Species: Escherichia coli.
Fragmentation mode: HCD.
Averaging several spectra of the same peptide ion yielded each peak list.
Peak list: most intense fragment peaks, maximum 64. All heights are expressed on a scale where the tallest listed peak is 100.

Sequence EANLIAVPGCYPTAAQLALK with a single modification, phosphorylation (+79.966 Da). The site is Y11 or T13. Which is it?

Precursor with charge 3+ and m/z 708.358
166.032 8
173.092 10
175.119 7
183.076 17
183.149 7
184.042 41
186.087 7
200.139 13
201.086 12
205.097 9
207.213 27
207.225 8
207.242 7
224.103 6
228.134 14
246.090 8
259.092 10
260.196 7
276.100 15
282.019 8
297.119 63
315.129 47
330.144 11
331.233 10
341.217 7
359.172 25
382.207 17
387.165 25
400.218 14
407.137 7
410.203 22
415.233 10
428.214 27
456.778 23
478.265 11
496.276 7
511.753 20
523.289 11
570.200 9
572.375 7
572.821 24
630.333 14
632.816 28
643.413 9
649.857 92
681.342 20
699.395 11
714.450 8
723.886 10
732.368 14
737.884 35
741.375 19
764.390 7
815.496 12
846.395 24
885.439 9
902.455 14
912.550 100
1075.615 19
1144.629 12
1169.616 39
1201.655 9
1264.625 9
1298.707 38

The site is Y11, that is, EANLIAVPGCY[+79.9663]PTAAQLALK. There is a fit between y9++ at 456.778, y8 at 815.496 and y9 at 912.550 and Y11, and none between y9++ at 456.778, y8 at 815.496 and y9 at 912.550 and T13.

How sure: confident, 99%
Peak labels:
260.20	y2 +LK
331.23	y3 +A
572.38	y5 +QL
643.41	y6 +A
714.45	y7 +A
815.50	y8 +T
912.55	y9 +P
456.78	y9++
201.09	b2 +EA
315.13	b3 +N
428.21	b4 +L
183.08	b2-H2O
297.12	b3-H2O
410.20	b4-H2O
523.29	b5-H2O
173.09	a2
400.22	a4
341.22	internal-NLI